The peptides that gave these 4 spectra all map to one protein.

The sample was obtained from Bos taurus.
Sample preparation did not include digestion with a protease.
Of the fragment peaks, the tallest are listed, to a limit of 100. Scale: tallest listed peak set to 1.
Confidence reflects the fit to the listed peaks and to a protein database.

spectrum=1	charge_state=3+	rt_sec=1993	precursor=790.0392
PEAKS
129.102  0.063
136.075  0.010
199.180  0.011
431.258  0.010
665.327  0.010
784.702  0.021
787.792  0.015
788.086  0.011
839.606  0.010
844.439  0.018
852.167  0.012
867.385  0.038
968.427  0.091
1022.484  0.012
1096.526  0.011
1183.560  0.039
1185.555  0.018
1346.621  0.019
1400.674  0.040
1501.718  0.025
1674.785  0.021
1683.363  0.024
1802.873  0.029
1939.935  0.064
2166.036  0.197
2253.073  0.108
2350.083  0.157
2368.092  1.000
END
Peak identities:
y5 665.327
y7 867.385
y8 968.427
y9 1096.526
y10 1183.560
y11 1346.621
y15 1674.785
y16 1802.873
y17 1939.935
y19 2166.036
y20 2253.073
b10 1022.484
b11 1185.555
b13 1400.674
b14 1501.718
precursor 2368.092
Imm-Y 136.075
What it could be: {"DSPEHKATGVYSKTSDDEVFR": "near certain, 99%"}

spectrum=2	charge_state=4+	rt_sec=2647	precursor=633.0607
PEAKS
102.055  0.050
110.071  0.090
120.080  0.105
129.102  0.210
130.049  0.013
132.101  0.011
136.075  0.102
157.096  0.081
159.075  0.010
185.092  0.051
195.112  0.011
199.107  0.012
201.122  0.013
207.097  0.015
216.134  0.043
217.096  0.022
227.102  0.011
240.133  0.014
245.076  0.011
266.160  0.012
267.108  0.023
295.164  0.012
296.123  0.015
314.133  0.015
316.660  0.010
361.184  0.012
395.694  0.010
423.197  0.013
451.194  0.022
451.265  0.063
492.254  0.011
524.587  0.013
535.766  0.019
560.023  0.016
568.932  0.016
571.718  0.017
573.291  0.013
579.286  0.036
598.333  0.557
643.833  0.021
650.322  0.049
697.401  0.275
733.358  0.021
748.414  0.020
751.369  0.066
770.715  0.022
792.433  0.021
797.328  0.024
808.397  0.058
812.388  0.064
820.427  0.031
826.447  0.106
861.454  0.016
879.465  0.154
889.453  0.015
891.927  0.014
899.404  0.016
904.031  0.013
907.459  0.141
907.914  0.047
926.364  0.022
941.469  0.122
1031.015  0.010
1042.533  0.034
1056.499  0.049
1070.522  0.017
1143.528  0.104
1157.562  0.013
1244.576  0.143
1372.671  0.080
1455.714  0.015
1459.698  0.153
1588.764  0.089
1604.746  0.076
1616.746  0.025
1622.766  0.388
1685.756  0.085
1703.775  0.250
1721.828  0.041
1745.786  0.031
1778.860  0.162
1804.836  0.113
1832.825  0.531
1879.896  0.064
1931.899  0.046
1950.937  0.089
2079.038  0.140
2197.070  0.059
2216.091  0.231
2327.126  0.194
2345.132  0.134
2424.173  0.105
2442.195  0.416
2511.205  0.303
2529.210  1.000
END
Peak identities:
y1 132.101
y2 295.164
y3 451.265
y4 598.333
y5 697.401
y6 826.447
y7 941.469
y8 1056.499
y9 1143.528
y10 1244.576
y11 1372.671
y12 1459.698
y13 1622.766
y14 1721.828
y15 1778.860
y16 1879.896
y17 1950.937
y18 2079.038
y19 2216.091
y20 2345.132
y21 2442.195
b2 185.092
b3 314.133
b4 451.194
b5 579.286
b6 650.322
b7 751.369
b8 808.397
b9 907.459
b10 1070.522
b10(2+) 535.766
b11 1157.562
b15 1588.764
b16 1703.775
b17 1832.825
b18 1931.899
y13-H2O 1604.746
y18-H2O(2+) 1031.015
y20-H2O 2327.126
y21-H2O 2424.173
b3-H2O 296.123
b4-H2O(2+) 217.096
b6-H2O(2+) 316.660
b7-H2O 733.358
b8-H2O(2+) 395.694
b9-H2O 889.453
b14-H2O 1455.714
b16-H2O 1685.756
b17-H2O(2+) 907.914
a2 157.096
a4 423.197
a9 879.465
a10 1042.533
a17 1804.836
precursor 2529.210
int. TG 159.075
int. PE-CO 199.107
int. SK 216.134
int. PE 227.102
int. DE 245.076
int. HK 266.160
int. EH 267.108
int. PEHK 492.254
Imm-E 102.055
Imm-H 110.071
Imm-F 120.080
Imm-Y 136.075
What it could be: {"SPEHKATGVYSKTSDDEVFRYL": "near certain, 99%"}

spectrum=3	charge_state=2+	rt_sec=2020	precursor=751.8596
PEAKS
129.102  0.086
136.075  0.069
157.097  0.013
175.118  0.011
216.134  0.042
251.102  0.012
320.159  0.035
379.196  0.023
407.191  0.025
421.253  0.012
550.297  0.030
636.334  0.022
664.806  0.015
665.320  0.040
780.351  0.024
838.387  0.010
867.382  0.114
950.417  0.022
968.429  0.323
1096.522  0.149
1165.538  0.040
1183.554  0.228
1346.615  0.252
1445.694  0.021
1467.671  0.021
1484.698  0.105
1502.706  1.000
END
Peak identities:
y1 175.118
y3 421.253
y4 550.297
y5 665.320
y6 780.351
y7 867.382
y8 968.429
y9 1096.522
y10 1183.554
y11 1346.615
y12 1445.694
b2 157.097
b3 320.159
b4 407.191
b6 636.334
b8 838.387
b12(2+) 664.806
y8-H2O 950.417
y10-H2O 1165.538
a2 129.102
a4 379.196
precursor 1502.706
int. SK 216.134
int. YS 251.102
Imm-Y 136.075
What it could be: {"GVYSKTSDDEVFR": "near certain, 99%"}

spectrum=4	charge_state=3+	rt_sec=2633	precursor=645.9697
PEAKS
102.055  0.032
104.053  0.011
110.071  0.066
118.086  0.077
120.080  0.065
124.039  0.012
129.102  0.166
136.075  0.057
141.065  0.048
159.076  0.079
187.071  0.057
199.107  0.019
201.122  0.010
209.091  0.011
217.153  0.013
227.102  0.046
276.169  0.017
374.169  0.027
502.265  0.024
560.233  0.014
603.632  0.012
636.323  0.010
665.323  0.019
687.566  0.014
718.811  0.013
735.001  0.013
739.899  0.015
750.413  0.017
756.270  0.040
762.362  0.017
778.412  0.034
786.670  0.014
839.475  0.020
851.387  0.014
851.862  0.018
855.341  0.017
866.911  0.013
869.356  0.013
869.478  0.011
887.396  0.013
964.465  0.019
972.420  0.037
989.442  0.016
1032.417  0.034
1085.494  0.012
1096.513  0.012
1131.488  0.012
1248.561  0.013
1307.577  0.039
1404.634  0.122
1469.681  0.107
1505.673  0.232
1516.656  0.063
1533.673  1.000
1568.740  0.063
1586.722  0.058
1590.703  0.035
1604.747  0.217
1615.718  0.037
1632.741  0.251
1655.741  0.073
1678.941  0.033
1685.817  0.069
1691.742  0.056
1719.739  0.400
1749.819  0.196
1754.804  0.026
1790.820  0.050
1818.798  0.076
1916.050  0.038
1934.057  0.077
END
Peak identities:
y1 118.086
y2 217.153
y9 972.420
y10 1085.494
y11 1248.561
y13(2+) 762.362
y15 1749.819
b2 187.071
b5 560.233
b7 851.387
b8 964.465
b14 1590.703
b15 1719.739
b16 1818.798
y15-CH4SO 1685.817
y15-NH3(2+) 866.911
b15-CH4SO 1655.741
b15-NH3(2+) 851.862
b16-CH4SO 1754.804
a2 159.076
a15 1691.742
int. PEF 374.169
int. PEFK 502.265
int. PEFKY 665.323
int. PEFKYI 778.412
Imm-E 102.055
Imm-M 104.053
Imm-H 110.071
Imm-F 120.080
Imm-Y 136.075
What it could be: {"GEPEFKYIGNM(ox)HGNEVV": "near certain, 99%"}

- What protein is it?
  Carboxypeptidase D (CPD, E1BLR9).

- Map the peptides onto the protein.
  DSPEHKATGVYSKTSDDEVFR (268-288), SPEHKATGVYSKTSDDEVFRYL (269-290), GVYSKTSDDEVFR (276-288), GEPEFKYIGNMHGNEVV (552-568).

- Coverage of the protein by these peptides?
  Together they cover 40 out of 1377 residues (3%).